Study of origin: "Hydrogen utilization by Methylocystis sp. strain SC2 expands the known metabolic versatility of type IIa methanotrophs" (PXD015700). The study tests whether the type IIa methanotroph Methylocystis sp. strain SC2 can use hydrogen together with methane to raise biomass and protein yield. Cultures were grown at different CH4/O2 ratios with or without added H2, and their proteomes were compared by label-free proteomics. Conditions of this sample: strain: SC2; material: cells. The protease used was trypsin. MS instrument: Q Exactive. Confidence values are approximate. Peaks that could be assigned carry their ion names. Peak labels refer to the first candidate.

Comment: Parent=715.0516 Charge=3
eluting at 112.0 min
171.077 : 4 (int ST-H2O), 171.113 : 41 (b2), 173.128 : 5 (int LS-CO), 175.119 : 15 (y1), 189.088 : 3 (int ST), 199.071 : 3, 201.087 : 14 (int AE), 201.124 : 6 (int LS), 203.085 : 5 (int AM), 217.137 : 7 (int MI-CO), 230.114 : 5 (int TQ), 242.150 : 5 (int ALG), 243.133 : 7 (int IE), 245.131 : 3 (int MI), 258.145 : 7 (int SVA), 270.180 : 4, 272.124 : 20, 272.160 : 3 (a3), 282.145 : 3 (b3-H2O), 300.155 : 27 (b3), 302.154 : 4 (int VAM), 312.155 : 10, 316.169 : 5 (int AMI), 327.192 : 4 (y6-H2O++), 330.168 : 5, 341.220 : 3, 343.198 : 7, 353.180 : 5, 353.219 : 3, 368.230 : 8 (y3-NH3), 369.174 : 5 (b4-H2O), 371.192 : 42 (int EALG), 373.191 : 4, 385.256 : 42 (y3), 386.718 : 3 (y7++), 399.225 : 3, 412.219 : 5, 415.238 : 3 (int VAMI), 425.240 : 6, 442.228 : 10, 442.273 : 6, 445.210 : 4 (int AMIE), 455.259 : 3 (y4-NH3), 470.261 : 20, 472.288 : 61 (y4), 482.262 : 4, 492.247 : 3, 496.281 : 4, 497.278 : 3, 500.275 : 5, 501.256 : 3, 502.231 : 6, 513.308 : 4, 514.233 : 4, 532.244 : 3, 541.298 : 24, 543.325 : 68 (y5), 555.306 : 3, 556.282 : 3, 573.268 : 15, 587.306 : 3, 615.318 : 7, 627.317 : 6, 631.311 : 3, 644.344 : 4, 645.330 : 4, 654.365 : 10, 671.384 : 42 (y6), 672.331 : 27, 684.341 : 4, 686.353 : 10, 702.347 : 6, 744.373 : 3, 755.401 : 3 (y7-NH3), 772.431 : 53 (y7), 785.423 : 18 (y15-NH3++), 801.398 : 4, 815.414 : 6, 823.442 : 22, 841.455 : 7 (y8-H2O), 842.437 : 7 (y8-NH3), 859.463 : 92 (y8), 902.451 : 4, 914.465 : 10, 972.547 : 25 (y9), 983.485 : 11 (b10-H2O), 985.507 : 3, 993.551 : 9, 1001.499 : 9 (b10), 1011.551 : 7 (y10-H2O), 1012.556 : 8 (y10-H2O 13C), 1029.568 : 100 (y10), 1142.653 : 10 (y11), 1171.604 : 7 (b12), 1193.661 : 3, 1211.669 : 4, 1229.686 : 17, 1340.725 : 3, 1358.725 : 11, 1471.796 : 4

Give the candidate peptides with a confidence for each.
VAESVAMIEALGLSTQASPIR 0.99

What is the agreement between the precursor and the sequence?
The computed m/z is 715.0524; the error is therefore -1.2 ppm.

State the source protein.
NirA family protein (F7D13_10495, A0ABX6EKJ8, Methylocystis rosea), residues 415 to 435.

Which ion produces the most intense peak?
m/z 1029.568 is labelled y10, which refers to the last 10 residues (GLSTQASPIR), charge 1+.